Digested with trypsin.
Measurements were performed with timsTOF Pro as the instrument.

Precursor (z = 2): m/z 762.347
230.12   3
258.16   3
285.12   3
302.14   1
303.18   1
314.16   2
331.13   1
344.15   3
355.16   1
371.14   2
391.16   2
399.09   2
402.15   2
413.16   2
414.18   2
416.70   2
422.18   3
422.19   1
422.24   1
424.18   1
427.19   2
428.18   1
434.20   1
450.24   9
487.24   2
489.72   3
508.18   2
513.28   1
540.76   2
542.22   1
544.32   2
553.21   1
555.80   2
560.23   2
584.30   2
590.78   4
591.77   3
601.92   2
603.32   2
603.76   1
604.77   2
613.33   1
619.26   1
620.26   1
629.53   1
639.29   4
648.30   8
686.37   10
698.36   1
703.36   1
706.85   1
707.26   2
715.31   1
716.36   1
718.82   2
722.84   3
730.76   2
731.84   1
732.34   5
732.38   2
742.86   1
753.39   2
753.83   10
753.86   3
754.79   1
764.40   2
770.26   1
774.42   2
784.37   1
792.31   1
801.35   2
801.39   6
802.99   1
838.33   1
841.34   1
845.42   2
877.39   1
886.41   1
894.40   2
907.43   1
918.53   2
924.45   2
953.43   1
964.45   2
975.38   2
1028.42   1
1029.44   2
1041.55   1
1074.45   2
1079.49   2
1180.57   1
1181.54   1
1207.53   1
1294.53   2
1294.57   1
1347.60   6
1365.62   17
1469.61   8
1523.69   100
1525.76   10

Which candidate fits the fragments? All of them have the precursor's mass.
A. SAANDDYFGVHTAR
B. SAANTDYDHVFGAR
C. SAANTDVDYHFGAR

The answer is B.

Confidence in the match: 99%
Explained peaks: {"y3": 303.18, "internal-NTD": 331.13, "b4": 344.15, "b5-H2O": 427.19, "b5-NH3": 428.18, "y4": 450.24, "b6-H2O": 542.22, "b6": 560.23, "y10 2+": 590.78, "y11-NH3 2+": 639.29, "y6": 686.37, "y13 2+": 718.82, "p-NH3 2+": 753.83, "y7-NH3": 784.37, "y7": 801.39, "b8": 838.33, "y8": 964.45, "b9": 975.38, "b10": 1074.45, "y9": 1079.49, "y11": 1294.57, "y12-H2O": 1347.60, "y12": 1365.62, "p": 1523.69}